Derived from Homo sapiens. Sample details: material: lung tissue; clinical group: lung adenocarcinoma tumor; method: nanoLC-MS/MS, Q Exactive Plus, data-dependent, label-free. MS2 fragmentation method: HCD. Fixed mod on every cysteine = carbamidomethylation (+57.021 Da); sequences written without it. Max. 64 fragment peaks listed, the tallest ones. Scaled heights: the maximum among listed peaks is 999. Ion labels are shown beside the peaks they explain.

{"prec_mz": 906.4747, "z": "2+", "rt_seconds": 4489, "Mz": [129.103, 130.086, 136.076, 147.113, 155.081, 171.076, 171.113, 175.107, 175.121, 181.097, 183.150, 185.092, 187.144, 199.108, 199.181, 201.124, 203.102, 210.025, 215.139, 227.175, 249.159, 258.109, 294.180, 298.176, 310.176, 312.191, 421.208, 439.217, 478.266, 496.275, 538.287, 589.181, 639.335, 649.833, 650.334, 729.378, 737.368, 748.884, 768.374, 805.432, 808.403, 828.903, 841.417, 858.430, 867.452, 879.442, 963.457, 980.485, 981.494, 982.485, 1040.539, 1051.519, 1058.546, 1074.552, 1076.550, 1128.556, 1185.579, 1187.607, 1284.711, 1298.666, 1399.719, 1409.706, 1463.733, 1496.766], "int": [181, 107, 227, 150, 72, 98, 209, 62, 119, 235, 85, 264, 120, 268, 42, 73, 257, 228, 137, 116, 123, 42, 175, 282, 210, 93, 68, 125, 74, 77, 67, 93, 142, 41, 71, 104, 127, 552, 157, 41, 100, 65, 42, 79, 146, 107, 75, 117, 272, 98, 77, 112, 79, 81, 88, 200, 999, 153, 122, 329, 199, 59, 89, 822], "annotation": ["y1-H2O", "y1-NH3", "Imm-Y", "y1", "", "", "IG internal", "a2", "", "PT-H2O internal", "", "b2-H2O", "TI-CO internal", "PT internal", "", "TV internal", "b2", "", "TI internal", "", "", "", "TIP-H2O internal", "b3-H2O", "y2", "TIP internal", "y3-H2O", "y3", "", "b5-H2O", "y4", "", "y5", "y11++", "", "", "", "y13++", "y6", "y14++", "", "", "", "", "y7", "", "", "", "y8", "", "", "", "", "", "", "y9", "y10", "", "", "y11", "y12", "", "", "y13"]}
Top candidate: TTIPTIGFNVETVEYK
Certainty: 0.99
PTMs: none
Theoretical neutral mass: 1810.9353 Da
Explained intensity: 71%
Bond coverage: 14 of 15
Precursor neutral mass: 1810.935 Da
Order taken from the database: none